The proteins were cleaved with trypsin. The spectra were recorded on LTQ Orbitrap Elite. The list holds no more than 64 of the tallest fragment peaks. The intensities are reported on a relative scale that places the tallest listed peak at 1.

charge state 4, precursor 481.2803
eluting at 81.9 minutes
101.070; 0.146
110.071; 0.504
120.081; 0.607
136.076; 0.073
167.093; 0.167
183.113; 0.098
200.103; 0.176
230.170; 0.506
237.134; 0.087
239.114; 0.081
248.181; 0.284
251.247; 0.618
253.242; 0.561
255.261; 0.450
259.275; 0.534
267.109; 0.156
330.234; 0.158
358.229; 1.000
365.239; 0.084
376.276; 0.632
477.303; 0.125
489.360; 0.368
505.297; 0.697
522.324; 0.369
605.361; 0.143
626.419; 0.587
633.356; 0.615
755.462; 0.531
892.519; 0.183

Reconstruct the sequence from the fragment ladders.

Precursor at m/z 481.2803 and 4+, hence neutral mass 1921.092 Da.

Series: y; read from: C-terminus; start: water plus a proton (19.018):
y1 376.276: +357.258 = K(+229.16)
y2 489.360: +113.084 = L/I
y3 626.419: +137.059 = H
y4 755.462: +129.043 = E
y5 892.519: +137.057 = H
What is left from the last y ion to MH+: 1029.58 = an unread stretch

b ladder (N-terminus first), start = proton (1.007):
b1 358.229: +357.222 = Q with the terminal +229.16
b2 505.297: +147.068 = F
b3 633.356: +128.059 = Q

Joining the ladders at b 633.356 and y 892.519: 397.23 = an unread stretch

The steps fix [TMT6plex]-QFQ<gap 397.23>HEHLK[TMT6plex], where a mass stands for residues that they leave open. Read L as L or I.

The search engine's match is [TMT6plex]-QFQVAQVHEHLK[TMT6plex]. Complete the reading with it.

Gap 397.23 -> VAQV (397.233)
Total: 1921.094 Da calculated, 1921.092 Da from the precursor.

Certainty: 99%
What each peak is: 101.070 -> imm Q, 110.071 -> imm H, 120.081 -> imm F, 200.103 -> internal AQ, 230.170 -> intact tag, 237.134 -> internal VH, 239.114 -> internal HE-CO, 267.109 -> internal HE, 330.234 -> a1, 358.229 -> b1, 376.276 -> y1, 477.303 -> a2, 489.360 -> y2, 505.297 -> b2, 605.361 -> a3, 626.419 -> y3, 633.356 -> b3, 755.462 -> y4, 892.519 -> y5